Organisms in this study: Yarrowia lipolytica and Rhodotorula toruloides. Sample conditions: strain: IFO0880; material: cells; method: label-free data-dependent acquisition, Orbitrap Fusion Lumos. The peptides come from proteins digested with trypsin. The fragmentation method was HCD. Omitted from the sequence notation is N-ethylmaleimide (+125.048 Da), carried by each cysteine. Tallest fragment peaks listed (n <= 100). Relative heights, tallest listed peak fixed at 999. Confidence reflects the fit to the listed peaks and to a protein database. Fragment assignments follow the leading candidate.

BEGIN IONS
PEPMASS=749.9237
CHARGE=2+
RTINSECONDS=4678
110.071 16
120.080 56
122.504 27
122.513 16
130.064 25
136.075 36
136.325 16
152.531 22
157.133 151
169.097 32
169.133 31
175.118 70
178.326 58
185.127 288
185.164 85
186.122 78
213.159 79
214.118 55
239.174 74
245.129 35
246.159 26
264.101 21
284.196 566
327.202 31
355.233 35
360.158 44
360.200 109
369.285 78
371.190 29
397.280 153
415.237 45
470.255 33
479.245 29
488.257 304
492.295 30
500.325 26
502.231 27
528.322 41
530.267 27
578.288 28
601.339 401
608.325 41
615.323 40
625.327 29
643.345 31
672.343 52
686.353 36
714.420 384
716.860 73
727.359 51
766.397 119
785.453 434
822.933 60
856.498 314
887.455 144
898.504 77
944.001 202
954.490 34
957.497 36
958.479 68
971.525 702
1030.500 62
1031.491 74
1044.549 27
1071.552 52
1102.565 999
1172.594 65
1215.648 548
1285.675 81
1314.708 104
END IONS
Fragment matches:
y1+	175.118
y2+	246.159
y3+	360.200
y4+	488.257
y5+	601.339
y6+	714.420
y7+	785.453
y8+	856.498
y9+	971.525
y10+	1102.565
y11+	1215.648
y11++	608.325
y12+	1314.708
b2+	185.127
b3+	284.196
b4+	397.280
b5+	528.322
b6+	643.345
b9+	898.504
y9-NH3+	954.490
b6-H2O+	625.327
a2+	157.133
a4+	369.285
a5+	500.325
int(LV-CO)	185.164
int(LV)	213.159
int(IM)	245.129
int(LIQ)	355.233
int(IMD)	360.158
int(DAAL)	371.190
Leading candidate: ALVIMDAALIQNAR
How sure: confident, 99%
Alternative assignments: none found
Mods: none
Elemental formula: C65H115N19O19S
Calculated mass: 1497.8337 Da
Precursor mass error: -0.6 ppm
Matched intensity: 75%
Bond coverage: 12 of 13
Neutral mass: 1497.833 Da
Order taken from the database: A1-L2